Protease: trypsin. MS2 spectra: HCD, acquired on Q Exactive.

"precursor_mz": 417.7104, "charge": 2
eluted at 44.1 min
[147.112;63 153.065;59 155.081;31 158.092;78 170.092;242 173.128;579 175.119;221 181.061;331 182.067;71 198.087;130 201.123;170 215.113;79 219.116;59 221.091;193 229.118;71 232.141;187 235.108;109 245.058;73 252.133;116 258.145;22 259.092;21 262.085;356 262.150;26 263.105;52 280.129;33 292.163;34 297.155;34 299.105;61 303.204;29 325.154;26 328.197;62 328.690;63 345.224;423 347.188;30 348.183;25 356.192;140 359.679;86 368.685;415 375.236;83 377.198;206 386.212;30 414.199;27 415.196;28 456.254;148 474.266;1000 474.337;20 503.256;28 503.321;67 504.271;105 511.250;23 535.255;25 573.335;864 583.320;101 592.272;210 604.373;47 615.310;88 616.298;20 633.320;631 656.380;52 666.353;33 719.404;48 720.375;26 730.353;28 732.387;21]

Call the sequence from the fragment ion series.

Precursor (2+) at m/z 417.7104: neutral mass 833.406 Da.

y-ion series, C-terminus onward, starting at 19.018 (water plus a proton):
y1 175.119: +156.101 = R
y2 232.141: +57.022 = G
y3 345.224: +113.083 = L/I
y4 474.266: +129.042 = E
y5 573.335: +99.069 = V
y6 720.375: +147.040 = M(+15.99)
Last y ion to MH+: 114.04 = N

Record: peptide NM(ox)VELGR, matched; mass 833.407 Da, calculated. Telling L from I takes more than these masses.

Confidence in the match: confident, 99%
Peak assignments:
158.092 → y1-NH3
175.119 → y1
198.087 → b2-CH4SO
201.123 → internal VE-CO
215.113 → y2-NH3
229.118 → internal VE
232.141 → y2
245.058 → b2-NH3
262.085 → b2
297.155 → b3-CH4SO
328.197 → y3-NH3
345.224 → y3
456.254 → y4-H2O
474.266 → y4
573.335 → y5
720.375 → y6